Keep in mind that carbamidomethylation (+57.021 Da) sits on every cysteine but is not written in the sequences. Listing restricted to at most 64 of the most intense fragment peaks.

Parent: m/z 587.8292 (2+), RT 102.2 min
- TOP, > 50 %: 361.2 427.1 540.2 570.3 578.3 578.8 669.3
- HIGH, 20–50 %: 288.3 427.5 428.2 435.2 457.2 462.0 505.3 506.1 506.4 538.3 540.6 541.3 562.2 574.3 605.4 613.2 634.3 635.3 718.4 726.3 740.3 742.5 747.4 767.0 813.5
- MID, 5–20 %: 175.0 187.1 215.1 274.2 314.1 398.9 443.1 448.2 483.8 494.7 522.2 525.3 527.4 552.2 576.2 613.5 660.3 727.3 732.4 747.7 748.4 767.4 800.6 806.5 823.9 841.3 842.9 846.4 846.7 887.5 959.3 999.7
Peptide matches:
1. ADAQALVAFLR [99%]
Chemical formula: C53H87N15O15
Monoisotopic mass: 1173.6506 Da
Intensity explained: 29%
Cleavages seen: 7 of 10
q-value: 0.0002
Observed mass: 1173.644 Da
Annotation: y1 175.0 | b2 187.1 | y2 288.3 | y3 435.2 | b5 457.2 | y9 2+ 494.7 | b6-H2O or y10 2+ 552.2 | b6 570.3 | precursor-H2O 2+ 578.8 | y5 605.4 | b7 669.3 | y6 718.4 | b8 740.3 | b9 887.5

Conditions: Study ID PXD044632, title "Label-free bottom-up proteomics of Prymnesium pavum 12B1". The sample was sourced from Prymnesium parvum. Sample details: strain: 12B1; material: lyophilized cell pellet; extract: tryptic peptides (urea/SDS lysate). The peptides result from digestion with trypsin. Note that the data were acquired on Orbitrap Fusion with CID fragmentation. Fragment m/z values are accurate only to about 0.5.